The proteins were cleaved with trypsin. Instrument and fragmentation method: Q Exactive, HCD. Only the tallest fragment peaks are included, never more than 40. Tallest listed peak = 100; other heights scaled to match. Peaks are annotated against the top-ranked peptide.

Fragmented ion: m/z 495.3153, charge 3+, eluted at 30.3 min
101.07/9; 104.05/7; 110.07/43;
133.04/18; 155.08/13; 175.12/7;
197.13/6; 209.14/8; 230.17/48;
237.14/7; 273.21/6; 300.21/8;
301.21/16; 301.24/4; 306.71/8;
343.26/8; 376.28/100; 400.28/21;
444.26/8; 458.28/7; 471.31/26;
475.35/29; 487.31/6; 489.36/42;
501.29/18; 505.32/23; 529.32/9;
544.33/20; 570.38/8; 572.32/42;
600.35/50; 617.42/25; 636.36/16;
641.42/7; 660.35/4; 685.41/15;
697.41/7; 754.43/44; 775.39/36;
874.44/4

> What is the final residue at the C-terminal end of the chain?
Lysine (K)

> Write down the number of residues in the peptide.
Its length is 10 residues.

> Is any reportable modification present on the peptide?
Yes, the peptide is modified: a TMT 6/10/11-plex tag on the N-terminus and a TMT 6/10/11-plex tag on K10.

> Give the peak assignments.
376.28 is y1, 489.36 is y2, 617.42 is y3, 301.21 is b1, 400.28 is b2, 471.31 is b3, 600.35 is b4, 697.41 is b5, 754.43 is b6, 273.21 is a1, 155.08 is internal-PG, 101.07 is Imm-Q, 230.17 is intact tag

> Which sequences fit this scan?
[TMT6plex]-AVAEPGIQLK[TMT6plex], probability 99%

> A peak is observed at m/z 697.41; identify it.
The peak at m/z 697.41 is b5: the first 5 residues (AVAEP), charge 1+.